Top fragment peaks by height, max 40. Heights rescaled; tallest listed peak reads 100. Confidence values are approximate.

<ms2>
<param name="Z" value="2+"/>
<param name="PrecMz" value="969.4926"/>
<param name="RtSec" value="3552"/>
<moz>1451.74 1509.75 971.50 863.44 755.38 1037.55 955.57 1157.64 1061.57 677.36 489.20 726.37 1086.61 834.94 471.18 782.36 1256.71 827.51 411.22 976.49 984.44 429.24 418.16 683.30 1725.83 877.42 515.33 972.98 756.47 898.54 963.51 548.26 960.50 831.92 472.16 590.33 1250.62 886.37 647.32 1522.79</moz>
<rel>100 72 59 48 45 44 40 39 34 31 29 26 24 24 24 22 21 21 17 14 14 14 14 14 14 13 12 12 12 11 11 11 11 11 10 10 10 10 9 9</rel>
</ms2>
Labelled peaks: 411.22 = b4-H2O, 429.24 = b4, 548.26 = internal PYGMV, 590.33 = y6, 647.32 = internal PYGMVV, 677.36 = y7, 755.38 = y14++, 863.44 = y8, 976.49 = b9, 1061.57 = y10, 1509.75 = y14, 1725.83 = y16
Candidates:
  IVSEPYGMVVWSTGIGSR (confidence 0.90)
PTMs: none
Explained intensity: 33%
Cleavages seen: 7 of 17
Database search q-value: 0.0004
Neutral mass: 1936.971 Da
Residues the ladder does not order: I1-V2, S3-E4, P5-M8, T13-R18

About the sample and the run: Material from Arabidopsis thaliana was analysed. Sample conditions: extract: IgG bead affinity purification, in-gel tryptic digest. Proteins were proteolysed with trypsin. Tandem mass spectra were obtained on maXis.